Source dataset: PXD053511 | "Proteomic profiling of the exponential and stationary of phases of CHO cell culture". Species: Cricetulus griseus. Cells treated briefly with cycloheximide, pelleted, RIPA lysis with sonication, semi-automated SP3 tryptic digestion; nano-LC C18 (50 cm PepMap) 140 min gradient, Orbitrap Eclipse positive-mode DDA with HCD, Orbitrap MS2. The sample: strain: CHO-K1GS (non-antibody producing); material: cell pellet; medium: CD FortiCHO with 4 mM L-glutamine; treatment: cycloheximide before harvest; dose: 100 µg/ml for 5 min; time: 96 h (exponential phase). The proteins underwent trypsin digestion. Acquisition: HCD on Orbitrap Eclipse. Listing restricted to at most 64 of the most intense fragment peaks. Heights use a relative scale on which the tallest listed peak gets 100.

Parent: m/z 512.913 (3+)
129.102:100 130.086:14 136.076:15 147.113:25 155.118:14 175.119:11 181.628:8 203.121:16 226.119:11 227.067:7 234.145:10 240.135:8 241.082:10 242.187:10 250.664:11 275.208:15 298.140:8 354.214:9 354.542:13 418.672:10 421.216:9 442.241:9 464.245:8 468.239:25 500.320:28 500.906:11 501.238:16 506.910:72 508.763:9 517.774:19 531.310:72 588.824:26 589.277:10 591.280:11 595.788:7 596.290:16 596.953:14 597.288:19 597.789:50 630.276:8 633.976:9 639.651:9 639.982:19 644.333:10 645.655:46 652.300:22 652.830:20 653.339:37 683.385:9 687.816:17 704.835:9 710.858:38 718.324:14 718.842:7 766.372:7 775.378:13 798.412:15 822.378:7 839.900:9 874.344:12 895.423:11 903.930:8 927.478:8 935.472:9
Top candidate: QDVC(cam)VHDLQAHSK (prob. 99%)
Cleavages seen: 9 of 12; Neutral mass: 1535.717 Da
Peak identities:
y(1)-18: 129.102
y(1)-17: 130.086
y(1): 147.113
b(2)-17: 227.067
y(2): 234.145
b(7)-18(2+): 418.672
y(4): 442.241
y(8)(2+): 468.239
precursor-18(3+): 506.910
y(9)(2+): 517.774
y(10)-17(2+): 589.277
y(10)(2+): 597.789
b(11)(2+): 652.300
y(6): 683.385
y(12)(2+): 704.835
y(7): 798.412
y(8): 935.472